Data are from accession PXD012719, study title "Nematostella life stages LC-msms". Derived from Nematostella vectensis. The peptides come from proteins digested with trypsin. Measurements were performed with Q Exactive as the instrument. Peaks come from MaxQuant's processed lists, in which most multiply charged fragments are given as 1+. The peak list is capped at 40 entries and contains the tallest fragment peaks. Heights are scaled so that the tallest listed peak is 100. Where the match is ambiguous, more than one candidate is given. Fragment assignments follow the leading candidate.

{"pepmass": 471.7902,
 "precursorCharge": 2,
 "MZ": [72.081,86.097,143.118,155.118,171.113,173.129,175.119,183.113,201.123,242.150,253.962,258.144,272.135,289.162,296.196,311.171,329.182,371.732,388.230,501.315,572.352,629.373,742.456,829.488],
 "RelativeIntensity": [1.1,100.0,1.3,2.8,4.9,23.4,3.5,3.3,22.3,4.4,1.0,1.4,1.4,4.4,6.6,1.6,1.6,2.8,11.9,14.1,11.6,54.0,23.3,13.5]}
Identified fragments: V immonium 72.081, L/I immonium 86.097, internal LG-CO 143.118, internal LG 171.113, a2 173.129, y1 175.119, b2-H2O 183.113, b2 201.123, internal LGA 242.150, internal SLG 258.144, y2-NH3 272.135, y2 289.162, b3-H2O 296.196, internal SLGA 329.182, y7 2+ 371.732, y3 388.230, y4 501.315, y5 572.352, y6 629.373, y7 742.456, y8 829.488
Proposed peptide: LSLGALVNR
Match probability: 0.99
Modifications: none
Molecular formula: C41H75N13O12
Error: +0.0 ppm
Backbone bonds with an ion: 8 of 8
From protein: Vitellogenin (NEMVEDRAFT_v1g205229, A7S177)
Protein positions: 518-526
Cleavage: one end was not made by the enzyme
Order taken from the database: none